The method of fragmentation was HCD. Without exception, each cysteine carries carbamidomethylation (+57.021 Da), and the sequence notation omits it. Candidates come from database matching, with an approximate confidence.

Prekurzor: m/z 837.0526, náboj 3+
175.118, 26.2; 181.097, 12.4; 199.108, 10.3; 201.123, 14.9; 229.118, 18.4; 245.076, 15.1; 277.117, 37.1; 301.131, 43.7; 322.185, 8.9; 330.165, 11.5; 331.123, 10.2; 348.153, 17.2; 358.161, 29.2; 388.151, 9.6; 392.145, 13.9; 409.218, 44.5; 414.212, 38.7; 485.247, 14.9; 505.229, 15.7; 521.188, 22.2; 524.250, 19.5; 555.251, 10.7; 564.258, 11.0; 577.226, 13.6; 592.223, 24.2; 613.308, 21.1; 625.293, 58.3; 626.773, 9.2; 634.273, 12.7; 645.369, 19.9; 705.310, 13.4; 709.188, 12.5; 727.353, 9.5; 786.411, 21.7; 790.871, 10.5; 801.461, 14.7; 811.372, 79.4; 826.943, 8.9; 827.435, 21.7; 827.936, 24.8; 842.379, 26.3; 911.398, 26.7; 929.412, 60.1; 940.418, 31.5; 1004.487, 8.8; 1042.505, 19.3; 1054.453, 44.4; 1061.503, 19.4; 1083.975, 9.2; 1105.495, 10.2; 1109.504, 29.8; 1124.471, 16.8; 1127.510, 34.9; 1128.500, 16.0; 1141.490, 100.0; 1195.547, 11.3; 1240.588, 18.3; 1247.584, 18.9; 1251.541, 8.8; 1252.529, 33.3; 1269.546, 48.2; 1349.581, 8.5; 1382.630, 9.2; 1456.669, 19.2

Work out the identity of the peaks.
175.118 = y1, 322.185 = y2, 409.218 = y3, 524.250 = y4, 625.293 = y5, 811.372 = y6, 940.418 = y7, 1054.453 = y8, 1141.490 = y9, 1269.546 = y10, 1382.630 = y11, 790.871 = y13^2, 301.131 = b2, 414.212 = b3, 485.247 = b4, 613.308 = b5, 727.353 = b6, 842.379 = b7, 929.412 = b8, 1127.510 = b10, 564.258 = b10^2, 1240.588 = b11, 1124.471 = y9-17, 1251.541 = y10-18, 1252.529 = y10-17, 626.773 = y10-17^2, 911.398 = b8-18, 505.229 = b9-17^2, 1109.504 = b10-18, 555.251 = b10-18^2, 181.097 = internal PT-18, 199.108 = internal PT, 331.123 = internal SNE

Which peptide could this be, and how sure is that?
YHIAQNDSPTLQSNEWTDSFR
Reliability: very strong

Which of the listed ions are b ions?
b2, b3, b4, b5, b6, b7, b8, b10 and b11.

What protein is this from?
Serine/threonine-protein kinase TAO3 (TAOK3, Q9H2K8), residues 231 to 251.